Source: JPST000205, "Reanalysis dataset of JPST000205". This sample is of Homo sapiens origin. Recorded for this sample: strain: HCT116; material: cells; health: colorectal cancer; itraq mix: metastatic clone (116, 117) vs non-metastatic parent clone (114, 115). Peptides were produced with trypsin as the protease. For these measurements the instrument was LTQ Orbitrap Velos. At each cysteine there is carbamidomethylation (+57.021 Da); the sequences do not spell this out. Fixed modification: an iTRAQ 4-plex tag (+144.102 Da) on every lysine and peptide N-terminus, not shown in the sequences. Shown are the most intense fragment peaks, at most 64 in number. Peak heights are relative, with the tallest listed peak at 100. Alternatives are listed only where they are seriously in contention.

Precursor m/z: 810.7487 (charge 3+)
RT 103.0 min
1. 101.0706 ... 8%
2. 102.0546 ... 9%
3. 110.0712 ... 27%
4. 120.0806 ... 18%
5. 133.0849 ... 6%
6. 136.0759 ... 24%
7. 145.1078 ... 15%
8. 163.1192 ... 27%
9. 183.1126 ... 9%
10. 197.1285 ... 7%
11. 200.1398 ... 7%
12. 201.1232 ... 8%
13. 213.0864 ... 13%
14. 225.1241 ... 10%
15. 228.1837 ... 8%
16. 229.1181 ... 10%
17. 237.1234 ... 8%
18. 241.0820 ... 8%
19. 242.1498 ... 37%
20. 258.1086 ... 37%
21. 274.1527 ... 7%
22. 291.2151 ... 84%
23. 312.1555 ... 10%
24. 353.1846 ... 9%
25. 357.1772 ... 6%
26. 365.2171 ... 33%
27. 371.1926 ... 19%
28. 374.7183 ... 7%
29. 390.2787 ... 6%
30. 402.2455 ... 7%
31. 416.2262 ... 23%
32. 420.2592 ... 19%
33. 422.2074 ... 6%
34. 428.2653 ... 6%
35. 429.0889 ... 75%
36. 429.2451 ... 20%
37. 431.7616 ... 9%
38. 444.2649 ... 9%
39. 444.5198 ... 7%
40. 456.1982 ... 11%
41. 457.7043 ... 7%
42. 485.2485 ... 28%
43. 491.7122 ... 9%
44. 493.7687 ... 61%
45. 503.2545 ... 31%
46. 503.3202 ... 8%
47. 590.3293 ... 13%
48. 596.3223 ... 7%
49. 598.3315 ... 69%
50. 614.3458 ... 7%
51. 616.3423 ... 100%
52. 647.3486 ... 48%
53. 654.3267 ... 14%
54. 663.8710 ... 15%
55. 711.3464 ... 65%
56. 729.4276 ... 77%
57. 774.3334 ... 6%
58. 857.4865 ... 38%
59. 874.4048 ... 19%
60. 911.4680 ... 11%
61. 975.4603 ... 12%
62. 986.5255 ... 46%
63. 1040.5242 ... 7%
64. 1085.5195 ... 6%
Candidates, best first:
- EAASILQELQVETYGSM(ox)EK [99%]
Theoretical neutral mass: 2429.2239 Da | Precursor error: +0.1 ppm | Matched intensity: 65% | Protein: 26S proteasome non-ATPase regulatory subunit 12 (PSMD12, O00232) | Taxon: Homo sapiens | Measured neutral mass: 2429.224 Da | Residues whose order the peaks leave open: L9-E12, S16-M17
Labelled peaks: 616.3423 = b5, 291.2151 = y1, 729.4276 = b6, 598.3315 = b5-H2O, 711.3464 = y5, 647.3486 = y5-CH4SO, 986.5255 = b8, 857.4865 = b7, 242.1498 = internal-LQ, 258.1086 = internal-QE, 503.2545 = b4, 485.2485 = b4-H2O, 136.0759 = imm Y, 416.2262 = b3, 371.1926 = internal-LQE, 420.2592 = y2, 874.4048 = y6, 145.1078 = intact tag, 654.3267 = y4, 590.3293 = y4-CH4SO, 975.4603 = y7, 229.1181 = internal-VE, 183.1126 = internal-SI-H2O, 102.0546 = imm E, 353.1846 = internal-LQE-H2O, 101.0706 = imm Q, 201.1232 = internal-SI, 402.2455 = y2-H2O, 274.1527 = b1, 357.1772 = internal-QVE